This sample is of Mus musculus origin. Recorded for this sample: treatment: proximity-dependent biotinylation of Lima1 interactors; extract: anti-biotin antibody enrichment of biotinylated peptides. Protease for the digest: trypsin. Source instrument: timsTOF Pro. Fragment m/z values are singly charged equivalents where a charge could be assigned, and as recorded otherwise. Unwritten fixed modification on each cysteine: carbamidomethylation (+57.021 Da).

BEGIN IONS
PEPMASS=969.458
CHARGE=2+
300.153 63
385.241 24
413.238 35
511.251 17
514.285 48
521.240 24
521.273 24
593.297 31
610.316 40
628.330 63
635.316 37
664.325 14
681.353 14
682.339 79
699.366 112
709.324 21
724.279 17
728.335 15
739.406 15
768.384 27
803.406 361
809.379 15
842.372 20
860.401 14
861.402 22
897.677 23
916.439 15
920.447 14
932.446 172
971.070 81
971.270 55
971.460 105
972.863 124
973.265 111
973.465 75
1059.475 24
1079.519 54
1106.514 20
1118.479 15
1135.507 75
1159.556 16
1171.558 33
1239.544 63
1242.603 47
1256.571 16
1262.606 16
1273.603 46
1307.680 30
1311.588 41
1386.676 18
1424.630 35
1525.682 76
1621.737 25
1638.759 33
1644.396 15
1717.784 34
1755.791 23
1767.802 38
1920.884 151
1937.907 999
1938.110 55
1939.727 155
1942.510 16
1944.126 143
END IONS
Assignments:
521.27	y4
635.32	y5 +N
803.41	y7 +PA
932.45	y8 +E
1079.52	y9 +F
1239.54	y10 +C
1424.63	y12 +NA
1525.68	y13 +T
1638.76	y14 +I
1767.80	y15 +E
300.15	b3 +VAE
413.24	b4 +I
514.29	b5 +T
628.33	b6 +N
699.37	b7 +A
1135.51	b10 +CFE
739.41	y7-64
1621.74	y14-17
610.32	b6-18
681.35	b7-18
682.34	b7-17
842.37	b8-17
1118.48	b10-17
385.24	a4
1937.91	parent
Peptide: VAEITNACFEPANQM[Oxidation]VK
Posterior probability: 99%
Modified residues: oxidation on M15
Calculated mass: 1936.9023 Da
Cleavages seen: 11 of 16
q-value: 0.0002
Peptide ends: one end was not made by the enzyme
Stretches of unproven order: V1-A2, P11-A12, Q14-K17